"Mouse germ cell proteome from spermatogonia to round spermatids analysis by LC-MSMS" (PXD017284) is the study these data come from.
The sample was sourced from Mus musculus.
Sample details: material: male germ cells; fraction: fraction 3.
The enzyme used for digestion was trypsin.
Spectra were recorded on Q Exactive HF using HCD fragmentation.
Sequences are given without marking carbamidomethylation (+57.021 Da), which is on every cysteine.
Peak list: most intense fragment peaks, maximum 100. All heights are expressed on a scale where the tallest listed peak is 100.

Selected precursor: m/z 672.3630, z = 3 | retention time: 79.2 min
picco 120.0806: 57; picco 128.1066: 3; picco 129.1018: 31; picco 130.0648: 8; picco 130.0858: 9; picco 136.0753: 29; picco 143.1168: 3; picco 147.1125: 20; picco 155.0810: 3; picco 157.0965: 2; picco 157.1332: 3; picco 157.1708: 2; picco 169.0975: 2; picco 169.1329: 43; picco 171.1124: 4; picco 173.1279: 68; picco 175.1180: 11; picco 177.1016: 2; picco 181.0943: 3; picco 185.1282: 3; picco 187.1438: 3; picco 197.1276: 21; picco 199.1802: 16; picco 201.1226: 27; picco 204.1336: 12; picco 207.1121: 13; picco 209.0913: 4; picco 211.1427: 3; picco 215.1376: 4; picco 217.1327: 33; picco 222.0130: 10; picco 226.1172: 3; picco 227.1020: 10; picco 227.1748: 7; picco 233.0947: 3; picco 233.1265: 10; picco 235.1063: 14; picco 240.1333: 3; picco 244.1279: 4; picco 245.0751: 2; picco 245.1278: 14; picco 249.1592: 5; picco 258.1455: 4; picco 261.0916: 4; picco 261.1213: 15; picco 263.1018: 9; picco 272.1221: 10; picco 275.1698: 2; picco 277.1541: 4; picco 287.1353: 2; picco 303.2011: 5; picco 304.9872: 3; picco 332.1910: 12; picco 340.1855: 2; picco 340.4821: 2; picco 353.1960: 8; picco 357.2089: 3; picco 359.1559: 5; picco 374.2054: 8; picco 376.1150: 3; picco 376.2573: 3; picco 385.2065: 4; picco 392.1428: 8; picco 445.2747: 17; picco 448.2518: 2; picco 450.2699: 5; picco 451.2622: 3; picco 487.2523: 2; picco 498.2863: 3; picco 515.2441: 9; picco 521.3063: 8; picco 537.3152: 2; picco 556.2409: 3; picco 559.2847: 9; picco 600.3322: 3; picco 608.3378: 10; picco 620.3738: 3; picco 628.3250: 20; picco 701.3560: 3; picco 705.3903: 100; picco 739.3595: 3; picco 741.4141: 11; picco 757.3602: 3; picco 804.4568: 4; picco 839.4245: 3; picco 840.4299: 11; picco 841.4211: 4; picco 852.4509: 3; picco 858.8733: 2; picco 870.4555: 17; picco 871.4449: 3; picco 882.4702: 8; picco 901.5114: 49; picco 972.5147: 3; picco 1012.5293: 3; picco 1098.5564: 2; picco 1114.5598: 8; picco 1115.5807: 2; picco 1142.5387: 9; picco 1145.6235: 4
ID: DKDGVLIEPFPVPYLGQK
Certainty: 99%
Modified residues: none; Formula: C95H147N21O27; Theoretical neutral mass: 2014.0775 Da; Explained intensity: 67%; Bonds covered: 14 of 17; Species: Mus musculus; Residues the ladder does not order: D1-K2, G4-V5, P9-F10
Assigned peaks: 147.1125 -> y1, 275.1698 -> y2, 332.1910 -> y3, 445.2747 -> y4, 608.3378 -> y5, 705.3903 -> y6, 353.1960 -> y6^2, 804.4568 -> y7, 901.5114 -> y8, 451.2622 -> y8^2, 1145.6235 -> y10, 244.1279 -> b2, 359.1559 -> b3, 515.2441 -> b5, 628.3250 -> b6, 741.4141 -> b7, 870.4555 -> b8, 1114.5598 -> b10, 129.1018 -> y1-H2O, 130.0858 -> y1-NH3, 258.1455 -> y2-NH3, 226.1172 -> b2-H2O, 227.1020 -> b2-NH3, 852.4509 -> b8-H2O, 487.2523 -> a5, 600.3322 -> a6, 143.1168 -> int LG-CO, 157.0965 -> int GV, 169.1329 -> int PV-CO, 171.1124 -> int LG, 197.1276 -> int PV, 199.1802 -> int LI-CO, 217.1327 -> int PF-CO, 227.1748 -> int LI, 233.1265 -> int PY-CO, 245.1278 -> int PF, 249.1592 -> int YL-CO, 261.1213 -> int PY, 272.1221 -> int DGV, 277.1541 -> int YL, 340.1855 -> int IEP, 374.2054 -> int PYL, 385.2065 -> int DGVL, 559.2847 -> int PYLGQ, 120.0806 -> imm F, 136.0753 -> imm Y